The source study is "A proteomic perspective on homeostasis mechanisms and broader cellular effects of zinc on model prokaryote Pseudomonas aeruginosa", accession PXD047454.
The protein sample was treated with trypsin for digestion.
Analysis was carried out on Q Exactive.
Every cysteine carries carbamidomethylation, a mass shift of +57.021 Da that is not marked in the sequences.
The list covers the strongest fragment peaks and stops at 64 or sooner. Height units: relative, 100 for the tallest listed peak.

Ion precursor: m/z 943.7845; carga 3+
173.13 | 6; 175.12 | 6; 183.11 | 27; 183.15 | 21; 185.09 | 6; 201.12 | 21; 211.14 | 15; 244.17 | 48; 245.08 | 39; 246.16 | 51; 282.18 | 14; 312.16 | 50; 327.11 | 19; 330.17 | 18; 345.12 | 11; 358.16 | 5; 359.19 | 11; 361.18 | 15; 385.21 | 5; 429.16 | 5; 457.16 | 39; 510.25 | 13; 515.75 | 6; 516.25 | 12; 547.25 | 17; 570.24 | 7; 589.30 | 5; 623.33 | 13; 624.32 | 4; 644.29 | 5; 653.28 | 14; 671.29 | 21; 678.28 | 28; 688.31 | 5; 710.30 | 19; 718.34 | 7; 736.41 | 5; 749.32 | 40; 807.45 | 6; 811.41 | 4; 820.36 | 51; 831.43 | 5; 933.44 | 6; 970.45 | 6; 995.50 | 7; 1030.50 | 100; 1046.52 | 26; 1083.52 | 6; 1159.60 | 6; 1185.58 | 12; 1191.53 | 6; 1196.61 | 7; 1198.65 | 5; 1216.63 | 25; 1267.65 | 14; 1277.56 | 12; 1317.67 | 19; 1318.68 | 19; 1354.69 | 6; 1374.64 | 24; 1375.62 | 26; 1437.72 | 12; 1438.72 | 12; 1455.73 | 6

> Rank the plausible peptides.
1. VTEMPAGFHILASTPSCPIAAMADDAR (prob. 99%)

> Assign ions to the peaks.
1030.50 = y10, 820.36 = y8, 246.16 = y2, 312.16 = b3-H2O, 749.32 = y7, 678.28 = y6, 183.11 = b2-H2O, 183.15 = internal PI-CO, 201.12 = b2, 327.11 = internal PSC-H2O, 330.17 = b3, 547.25 = y5, 211.14 = internal PI, 361.18 = y3, 1267.65 = b12, 282.18 = internal PIA, 510.25 = internal PAGFH, 623.33 = internal PAGFHI, 1438.72 = b14-H2O isotope, 1437.72 = b14-H2O, 1277.56 = y12, 345.12 = internal PSC, 1196.61 = b11, 1354.69 = b13, 1083.52 = b10, 185.09 = internal PS, 1455.73 = b14, 173.13 = a2, 933.44 = y9, 970.45 = b9, 175.12 = y1, 515.75 = y10(2+), 811.41 = b16-H2O(2+)

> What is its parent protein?
GMP synthase [glutamine-hydrolyzing] (guaA, Q9HXM6), residues 147 to 173.

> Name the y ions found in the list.
y1, y2, y3, y5, y6, y7, y8, y9, y10 and y12.